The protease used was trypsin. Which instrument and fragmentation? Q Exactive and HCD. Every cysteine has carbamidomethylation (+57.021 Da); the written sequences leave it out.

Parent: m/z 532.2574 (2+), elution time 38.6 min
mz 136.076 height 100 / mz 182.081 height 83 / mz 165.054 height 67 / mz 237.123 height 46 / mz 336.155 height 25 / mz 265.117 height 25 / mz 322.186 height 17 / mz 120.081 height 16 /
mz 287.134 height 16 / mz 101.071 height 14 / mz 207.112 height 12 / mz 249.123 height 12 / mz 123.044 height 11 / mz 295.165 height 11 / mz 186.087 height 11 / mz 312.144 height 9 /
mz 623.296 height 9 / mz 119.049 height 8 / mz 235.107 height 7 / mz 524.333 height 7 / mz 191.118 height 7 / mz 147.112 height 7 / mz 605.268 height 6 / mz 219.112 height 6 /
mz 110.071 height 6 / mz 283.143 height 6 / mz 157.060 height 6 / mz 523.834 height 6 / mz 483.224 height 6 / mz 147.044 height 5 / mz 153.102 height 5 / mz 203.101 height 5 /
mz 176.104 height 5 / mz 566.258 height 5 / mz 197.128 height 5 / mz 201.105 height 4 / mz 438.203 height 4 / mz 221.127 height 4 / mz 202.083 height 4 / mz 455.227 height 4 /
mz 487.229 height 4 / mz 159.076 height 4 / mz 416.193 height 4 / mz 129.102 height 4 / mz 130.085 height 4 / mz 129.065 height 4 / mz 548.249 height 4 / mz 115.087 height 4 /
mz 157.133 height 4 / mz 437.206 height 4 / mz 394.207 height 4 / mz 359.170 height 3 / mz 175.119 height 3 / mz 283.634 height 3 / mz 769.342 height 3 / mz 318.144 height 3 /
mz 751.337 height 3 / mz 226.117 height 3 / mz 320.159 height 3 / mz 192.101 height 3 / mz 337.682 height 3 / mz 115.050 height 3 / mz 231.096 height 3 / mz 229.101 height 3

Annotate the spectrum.
182.081 (y1+); 295.165 (y2+); 265.117 (b2+); 336.155 (b3+); 483.224 (b4+); 769.342 (b7+); 318.144 (b3-H2O+); 566.258 (b5-H2O+); 751.337 (b7-H2O+); 237.123 (a2+); 455.227 (a4+); 159.076 (internal-TG); 186.087 (internal-GQ); 191.118 (internal-AF-CO); 207.112 (internal-YA-CO); 219.112 (internal-AF); 221.127 (internal-FT-CO); 235.107 (internal-YA); 249.123 (internal-FT); 287.134 (internal-TGQ); 320.159 (internal-AFT); 101.071 (immonium Q); 120.081 (immonium F); 136.076 (immonium Y)

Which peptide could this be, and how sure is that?
#1 TYAFTGQIY | 0.98

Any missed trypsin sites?
Missed cleavages: none.

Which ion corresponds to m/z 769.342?
For m/z 769.342, the assignment is b7+: the first 7 residues (TYAFTGQ), charge 1+.

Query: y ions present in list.
y1 and y2.

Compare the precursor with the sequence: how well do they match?
With a calculated m/z of 532.2584, the error comes to -1.8 ppm.